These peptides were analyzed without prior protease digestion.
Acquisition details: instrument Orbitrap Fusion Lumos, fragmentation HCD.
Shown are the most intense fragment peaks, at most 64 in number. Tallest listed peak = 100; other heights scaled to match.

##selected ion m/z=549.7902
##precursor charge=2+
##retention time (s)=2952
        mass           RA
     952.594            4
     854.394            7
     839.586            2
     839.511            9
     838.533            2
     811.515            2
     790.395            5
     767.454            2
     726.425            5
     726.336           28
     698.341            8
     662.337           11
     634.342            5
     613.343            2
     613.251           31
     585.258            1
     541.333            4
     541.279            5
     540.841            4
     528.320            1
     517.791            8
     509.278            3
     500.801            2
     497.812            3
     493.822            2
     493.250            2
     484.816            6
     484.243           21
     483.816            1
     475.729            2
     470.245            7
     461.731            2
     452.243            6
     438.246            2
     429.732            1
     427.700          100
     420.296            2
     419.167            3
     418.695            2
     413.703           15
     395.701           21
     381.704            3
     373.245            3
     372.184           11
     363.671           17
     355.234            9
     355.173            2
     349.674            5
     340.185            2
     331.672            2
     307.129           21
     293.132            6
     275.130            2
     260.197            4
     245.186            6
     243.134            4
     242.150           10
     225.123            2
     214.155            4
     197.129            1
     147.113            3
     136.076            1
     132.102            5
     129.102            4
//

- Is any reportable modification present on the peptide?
  Yes (oxidation on M2).

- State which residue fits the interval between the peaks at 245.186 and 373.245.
  Taking the difference yields 128.059, in agreement with glutamine (Q), residue mass 128.059.

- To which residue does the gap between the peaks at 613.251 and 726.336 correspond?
  The step is 113.085; leucine or isoleucine (L/I) has residue mass 113.084 and matches it.

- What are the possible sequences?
  RM(+15.99)DGHIQLI
How sure: very high

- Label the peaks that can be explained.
  132.102: y1+
214.155: int IQ-CO
242.150: int IQ
245.186: y2+
307.129: b5++
355.173: b3-CH4SO+
355.234: y3-H2O+
363.671: b6++
373.245: y3+
418.695: b7-H2O++
419.167: b3+
427.700: b7++
475.729: b8-NH3++
484.243: b8++
517.791: precursor-CH4SO++
541.279: precursor-NH3++
585.258: a5+
613.251: b5+
662.337: b6-CH4SO+
698.341: a6+
726.336: b6+
790.395: b7-CH4SO+
854.394: b7+

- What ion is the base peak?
  The ion b7++ gives the peak at m/z 427.700; it corresponds to the first 7 residues (RMDGHIQ), charge 2+.

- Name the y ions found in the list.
  y1, y2 and y3.

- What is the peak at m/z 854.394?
  m/z 854.394 is identified as b7+, representing the first 7 residues (RMDGHIQ), charge 1+.